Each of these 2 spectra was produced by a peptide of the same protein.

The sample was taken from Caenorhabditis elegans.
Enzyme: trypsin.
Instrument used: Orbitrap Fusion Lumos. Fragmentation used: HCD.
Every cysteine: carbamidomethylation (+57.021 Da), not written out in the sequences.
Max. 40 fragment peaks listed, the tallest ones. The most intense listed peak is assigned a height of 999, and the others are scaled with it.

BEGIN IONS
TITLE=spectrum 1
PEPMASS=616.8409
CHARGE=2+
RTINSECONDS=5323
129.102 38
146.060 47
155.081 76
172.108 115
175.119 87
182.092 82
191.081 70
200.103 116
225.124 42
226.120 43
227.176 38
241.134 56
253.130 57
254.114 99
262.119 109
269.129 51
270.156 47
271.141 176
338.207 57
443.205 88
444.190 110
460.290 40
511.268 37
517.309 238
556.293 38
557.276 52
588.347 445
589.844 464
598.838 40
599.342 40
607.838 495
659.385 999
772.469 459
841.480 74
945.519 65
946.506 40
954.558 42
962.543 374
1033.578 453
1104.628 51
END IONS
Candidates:
* QAAW[Trp->Kynurenin]LAAGSVVR, 90%
Peak annotations: 172.108 = a2, 175.119 = y1, 182.092 = b2-H2O, 200.103 = b2, 253.130 = b3-H2O, 254.114 = b3-NH3, 262.119 = internal AW[Trp->Kynurenin], 271.141 = b3, 443.205 = b4-H2O, 444.190 = b4-NH3, 460.290 = y4, 517.309 = y5, 556.293 = b5-H2O, 557.276 = b5-NH3, 588.347 = y6, 607.838 = prec-H2O^2, 659.385 = y7, 772.469 = y8, 945.519 = y9-NH3, 962.543 = y9, 1033.578 = y10

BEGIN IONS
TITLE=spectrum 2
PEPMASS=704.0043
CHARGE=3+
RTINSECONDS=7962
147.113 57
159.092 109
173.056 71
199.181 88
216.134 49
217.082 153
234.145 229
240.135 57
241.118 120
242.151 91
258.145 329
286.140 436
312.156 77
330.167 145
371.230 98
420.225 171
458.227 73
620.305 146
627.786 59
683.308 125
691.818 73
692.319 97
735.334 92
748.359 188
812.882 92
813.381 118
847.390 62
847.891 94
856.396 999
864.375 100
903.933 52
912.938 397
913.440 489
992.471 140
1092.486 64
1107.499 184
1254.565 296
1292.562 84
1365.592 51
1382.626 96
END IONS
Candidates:
* N[Deamidated]GLISELQFDKEDAEWSK, 95%
Peak annotations: 147.113 = y1, 159.092 = immonium W, 173.056 = b2, 216.134 = y2-H2O, 217.082 = internal SE, 234.145 = y2, 242.151 = internal LQ, 258.145 = a3, 286.140 = b3, 312.156 = internal ISE-H2O, 330.167 = internal ISE, 371.230 = internal GLIS, 420.225 = y3, 458.227 = internal SELQ, 620.305 = y5, 627.786 = y10^2, 683.308 = y11-NH3^2, 691.818 = y11^2, 692.319 = y11^2 isotope, 735.334 = y6, 748.359 = y12^2, 812.882 = y13^2, 813.381 = y13^2 isotope, 847.390 = y14-H2O^2, 847.891 = y14-NH3^2, 856.396 = y14^2, 864.375 = y7, 903.933 = y15-H2O^2, 912.938 = y15^2, 913.440 = y15^2 isotope, 992.471 = y8, 1107.499 = y9, 1254.565 = y10, 1365.592 = y11-NH3, 1382.626 = y11

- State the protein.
  Vitellogenin-2 (vit-2, P05690).